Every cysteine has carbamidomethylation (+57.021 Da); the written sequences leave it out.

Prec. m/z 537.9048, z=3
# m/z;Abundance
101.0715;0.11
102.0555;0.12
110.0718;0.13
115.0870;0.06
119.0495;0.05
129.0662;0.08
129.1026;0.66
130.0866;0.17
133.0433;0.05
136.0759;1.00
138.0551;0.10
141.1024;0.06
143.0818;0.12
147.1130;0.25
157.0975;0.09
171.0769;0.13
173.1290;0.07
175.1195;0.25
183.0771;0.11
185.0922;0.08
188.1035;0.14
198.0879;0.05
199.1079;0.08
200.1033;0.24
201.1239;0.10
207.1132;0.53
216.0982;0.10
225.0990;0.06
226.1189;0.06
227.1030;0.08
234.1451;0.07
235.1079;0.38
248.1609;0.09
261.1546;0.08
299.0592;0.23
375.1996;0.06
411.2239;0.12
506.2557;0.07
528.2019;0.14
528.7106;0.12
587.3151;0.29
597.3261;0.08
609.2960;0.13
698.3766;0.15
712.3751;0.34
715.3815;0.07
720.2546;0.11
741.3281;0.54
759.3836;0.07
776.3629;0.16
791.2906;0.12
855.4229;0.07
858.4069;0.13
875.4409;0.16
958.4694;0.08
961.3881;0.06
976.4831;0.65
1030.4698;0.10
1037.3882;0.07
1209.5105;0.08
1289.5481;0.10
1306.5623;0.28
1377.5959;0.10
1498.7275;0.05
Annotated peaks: y1+ +K at 147.11, y2+ +S at 234.15, y5+ +PQQ at 587.32, y10+ at 1209.51, y11+ +P at 1306.56, y12+ +A at 1377.60, b2+ +YA at 235.11, y1-H2O+ at 129.10, y1-NH3+ at 130.09, y11-NH3+ at 1289.55, a2+ at 207.11, int. PEQNND[Cation:Na] at 720.25, imm(Q) at 101.07, imm(E) at 102.06, imm(Y) at 136.08
Best candidate: YAAPEQNNDPQQSK with a sodium ion in place of a proton (+21.982 Da) (unlocalised)
Estimated probability: 0.40
Precursor neutral mass: 1610.693 Da

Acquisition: This sample is of Homo sapiens origin. The study maps chromatin-bound STAG1 (SA1) interaction partners in HCT116 cells with and without acute auxin-induced RAD21 (cohesin) degradation. SA1 immunoprecipitations from untreated, auxin-treated, control siRNA and SA1 siRNA cells, plus IgG mock pulldowns, were compared by label-free quantification in three biological replicates. The sample: strain: HCT116 RAD21-mAID-mClover OsTIR1; material: chromatin-bound protein immunoprecipitate. The protease used was trypsin. Data were collected on Q Exactive. Note that fragments of known charge are reported as if singly charged.